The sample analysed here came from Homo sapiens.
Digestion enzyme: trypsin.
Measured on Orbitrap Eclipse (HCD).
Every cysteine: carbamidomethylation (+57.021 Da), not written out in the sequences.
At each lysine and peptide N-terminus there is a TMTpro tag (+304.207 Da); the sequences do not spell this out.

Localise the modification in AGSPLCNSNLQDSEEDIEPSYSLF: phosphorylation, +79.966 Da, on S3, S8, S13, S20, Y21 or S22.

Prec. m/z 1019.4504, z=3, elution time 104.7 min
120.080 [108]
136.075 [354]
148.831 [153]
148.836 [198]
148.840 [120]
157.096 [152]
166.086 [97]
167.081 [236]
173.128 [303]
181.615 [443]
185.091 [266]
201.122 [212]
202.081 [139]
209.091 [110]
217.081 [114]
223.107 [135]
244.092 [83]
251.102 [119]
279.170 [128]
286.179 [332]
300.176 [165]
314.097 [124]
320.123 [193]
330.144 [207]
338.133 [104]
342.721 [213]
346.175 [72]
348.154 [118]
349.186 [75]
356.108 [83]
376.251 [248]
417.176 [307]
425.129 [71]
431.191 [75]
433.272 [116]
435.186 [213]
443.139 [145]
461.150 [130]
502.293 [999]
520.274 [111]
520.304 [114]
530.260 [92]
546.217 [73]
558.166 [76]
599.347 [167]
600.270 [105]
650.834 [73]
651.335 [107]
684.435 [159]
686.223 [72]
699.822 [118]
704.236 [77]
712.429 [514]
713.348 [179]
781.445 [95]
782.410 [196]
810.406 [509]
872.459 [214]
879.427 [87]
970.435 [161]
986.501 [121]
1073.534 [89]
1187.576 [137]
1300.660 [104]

With the modification at S3, the peptide reads AGS[Phospho]PLCNSNLQDSEEDIEPSYSLF. Checked against b(3) at 600.270, b(5) at 810.406 and b(6) at 970.435: S3 fits, no fit for S8. With the modification on S3 there is a fit to b(3) at 600.270, b(5) at 810.406 and b(6) at 970.435; with it on S13 there is not. The assignment to S3 agrees with y(6) at 713.348, b(5) at 810.406 and b(6) at 970.435, while the assignment to S20 does not.

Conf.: very high, 99%
Ion assignments: imm F = 120.08 | imm Y = 136.08 | y(1) = 166.09 | y(2) = 279.17 | internal SYS-H2O = 320.12 | internal PSY-H2O = 330.14 | internal SYS = 338.13 | internal PSY = 348.15 | b(1) = 376.25 | b(2) = 433.27 | internal PSYS = 435.19 | internal DSEE = 461.15 | b(3)-H3PO4 = 502.29 | b(4)-H3PO4 = 599.35 | b(3) = 600.27 | b(5)-H3PO4 = 712.43 | y(6) = 713.35 | a(5) = 782.41 | b(5) = 810.41 | b(6)-H3PO4 = 872.46 | b(6) = 970.44 | b(7)-H3PO4 = 986.50 | b(8)-H3PO4 = 1073.53 | b(9)-H3PO4 = 1187.58 | b(10)-H3PO4 = 1300.66